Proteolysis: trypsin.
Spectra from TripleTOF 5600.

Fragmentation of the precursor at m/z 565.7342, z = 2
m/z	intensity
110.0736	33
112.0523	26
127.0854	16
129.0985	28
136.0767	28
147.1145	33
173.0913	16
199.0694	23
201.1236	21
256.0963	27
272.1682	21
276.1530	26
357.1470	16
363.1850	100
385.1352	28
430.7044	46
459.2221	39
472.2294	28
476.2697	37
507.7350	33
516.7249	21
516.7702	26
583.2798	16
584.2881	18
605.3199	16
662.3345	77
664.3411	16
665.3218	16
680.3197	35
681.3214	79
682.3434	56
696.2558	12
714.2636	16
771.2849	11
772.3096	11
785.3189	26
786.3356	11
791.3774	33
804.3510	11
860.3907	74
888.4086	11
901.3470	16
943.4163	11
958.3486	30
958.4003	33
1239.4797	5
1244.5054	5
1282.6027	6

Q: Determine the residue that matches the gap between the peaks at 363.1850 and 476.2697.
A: Difference 113.0847, in line with leucine or isoleucine (L/I) (residue mass 113.0841).

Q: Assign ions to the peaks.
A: {"y1 +K": 147.1145, "y2 +E": 276.1530, "y3 +S": 363.1850, "y4 +I": 476.2697, "y5 +E": 605.3199, "y6 +G": 662.3345, "y7 +E": 791.3774, "b2 +AT": 173.0913, "y8-H3PO4": 860.3907, "y8-H3PO4++": 430.7044}

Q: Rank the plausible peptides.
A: ATS(+79.97)EGEISEK (0.99)

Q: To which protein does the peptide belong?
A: Calvin cycle protein CP12-1, chloroplastic (CP12-1, O22914), residues 47 to 56; number of other genes with the same peptide: 1.

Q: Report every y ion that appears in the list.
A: y1, y2, y3, y4, y5, y6 and y7.

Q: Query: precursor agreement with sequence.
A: Against the calculated m/z of 565.7343, the error is -0.1 ppm.